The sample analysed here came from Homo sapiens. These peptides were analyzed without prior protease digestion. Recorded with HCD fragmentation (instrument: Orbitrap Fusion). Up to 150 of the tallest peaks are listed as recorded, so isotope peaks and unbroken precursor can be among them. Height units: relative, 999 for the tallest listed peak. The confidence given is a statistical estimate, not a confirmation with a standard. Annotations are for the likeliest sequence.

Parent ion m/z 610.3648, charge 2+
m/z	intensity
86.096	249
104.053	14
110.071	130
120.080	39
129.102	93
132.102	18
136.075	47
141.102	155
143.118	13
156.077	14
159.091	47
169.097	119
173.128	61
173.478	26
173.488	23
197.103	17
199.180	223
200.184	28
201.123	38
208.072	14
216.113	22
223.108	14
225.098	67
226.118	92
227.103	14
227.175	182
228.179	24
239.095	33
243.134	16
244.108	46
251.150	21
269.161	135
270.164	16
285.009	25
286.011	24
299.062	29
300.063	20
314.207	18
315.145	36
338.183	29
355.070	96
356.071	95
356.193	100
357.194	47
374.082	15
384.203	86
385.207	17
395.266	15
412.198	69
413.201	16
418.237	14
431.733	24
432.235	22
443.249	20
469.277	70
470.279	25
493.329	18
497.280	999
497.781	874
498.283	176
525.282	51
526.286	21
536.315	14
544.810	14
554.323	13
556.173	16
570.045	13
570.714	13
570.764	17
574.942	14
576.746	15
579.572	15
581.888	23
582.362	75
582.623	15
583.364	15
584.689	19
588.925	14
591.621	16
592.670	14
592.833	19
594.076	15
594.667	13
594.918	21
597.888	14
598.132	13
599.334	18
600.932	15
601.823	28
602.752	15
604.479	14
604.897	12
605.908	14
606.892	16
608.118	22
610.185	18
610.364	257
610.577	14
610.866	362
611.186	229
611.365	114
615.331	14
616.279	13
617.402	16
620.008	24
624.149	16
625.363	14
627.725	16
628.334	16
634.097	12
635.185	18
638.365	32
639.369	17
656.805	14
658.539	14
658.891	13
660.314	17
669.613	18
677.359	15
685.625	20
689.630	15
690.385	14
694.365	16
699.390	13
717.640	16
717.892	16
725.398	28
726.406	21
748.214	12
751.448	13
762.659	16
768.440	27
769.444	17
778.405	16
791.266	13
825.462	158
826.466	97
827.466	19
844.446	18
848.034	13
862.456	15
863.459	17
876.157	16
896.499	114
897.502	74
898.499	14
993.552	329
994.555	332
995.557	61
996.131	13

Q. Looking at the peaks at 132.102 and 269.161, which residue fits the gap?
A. The residue mass of histidine (H) is 137.059, which matches the gap of 137.059.

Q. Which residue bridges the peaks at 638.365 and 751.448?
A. Delta = 113.083; match: leucine or isoleucine (L/I) (residue mass 113.084).

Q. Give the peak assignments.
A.
| m/z | ion |
|---|---|
| 132.102 | y1 |
| 269.161 | y2 |
| 356.193 | y3 |
| 469.277 | y4 |
| 582.362 | y5 |
| 768.440 | y6 |
| 825.462 | y7 |
| 896.499 | y8 |
| 993.552 | y9 |
| 497.280 | y9^2 |
| 227.175 | b2 |
| 395.266 | b4 |
| 638.365 | b6 |
| 751.448 | b7 |
| 251.150 | y2-18 |
| 338.183 | y3-18 |
| 199.180 | a2 |
| 610.364 | prec^2 |
| 141.102 | internal PA-28 |
| 169.097 | internal PA |
| 173.128 | internal LS-28 |
| 197.103 | internal SH-28 |
| 201.123 | internal LS |
| 216.113 | internal GW-28 |
| 225.098 | internal SH |
| 226.118 | internal PAG |
| 244.108 | internal GW |
| 314.207 | internal ILS |
| 315.145 | internal AGW |
| 357.194 | internal GWI |
| 412.198 | internal PAGW |
| 470.279 | internal GWIL |
| 525.282 | internal PAGWI |
| 86.096 | immonium L/I |
| 110.071 | immonium H |
| 159.091 | immonium W |
| 200.184 | a2 13C |
| 228.179 | b2 13C |
| 270.164 | y2 13C |
| 413.201 | internal PAGW 13C |
| 497.781 | y9^2 13C |
| 498.283 | y9^2 13C2 |
| 526.286 | internal PAGWI 13C |
| 583.364 | y5 13C |
| 610.866 | prec^2 13C |
| 611.365 | prec^2 13C2 |
| 639.369 | b6 13C |
| 769.444 | y6 13C |
| 826.466 | y7 13C |
| 827.466 | y7 13C2 |
| 897.502 | y8 13C |
| 898.499 | y8 13C2 |
| 994.555 | y9 13C |
| 995.557 | y9 13C2 |

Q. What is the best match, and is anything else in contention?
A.
1) LLPAGWILSHL	0.99